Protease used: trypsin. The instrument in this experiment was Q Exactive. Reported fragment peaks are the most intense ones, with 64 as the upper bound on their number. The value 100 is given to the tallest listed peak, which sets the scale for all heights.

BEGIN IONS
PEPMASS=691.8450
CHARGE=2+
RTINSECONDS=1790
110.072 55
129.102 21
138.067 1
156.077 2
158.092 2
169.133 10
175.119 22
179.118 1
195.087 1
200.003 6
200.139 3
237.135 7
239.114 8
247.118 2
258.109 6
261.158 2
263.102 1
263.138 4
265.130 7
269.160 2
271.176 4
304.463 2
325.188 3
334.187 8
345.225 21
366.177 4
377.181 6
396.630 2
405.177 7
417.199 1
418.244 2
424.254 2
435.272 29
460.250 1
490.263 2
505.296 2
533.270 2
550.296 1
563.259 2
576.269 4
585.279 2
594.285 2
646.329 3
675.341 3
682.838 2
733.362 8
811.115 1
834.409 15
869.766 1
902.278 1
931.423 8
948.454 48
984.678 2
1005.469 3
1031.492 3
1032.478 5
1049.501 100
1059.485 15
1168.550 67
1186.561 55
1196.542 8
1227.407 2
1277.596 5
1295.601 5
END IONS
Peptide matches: {"PVHTNTSWDVAR": "99%"}
Elemental formula: C60H91N19O19
Precursor error: +1.1 ppm
Intensity explained: 71%
Order not fixed by the main ion series: P1-V2, V10-A11
Interpreted peaks:
110.072,immonium H
158.092,y1-NH3
169.133,a2
175.119,y1
179.118,b2-H2O
237.135,VH internal
239.114,HT internal
334.187,b3
345.225,y3
460.250,y4
646.329,y5
682.838,precursor-H2O 2+
733.362,y6
834.409,y7
931.423,y8-NH3
948.454,y8
1031.492,y9-H2O
1032.478,y9-NH3
1049.501,y9
1168.550,y10-H2O
1186.561,y10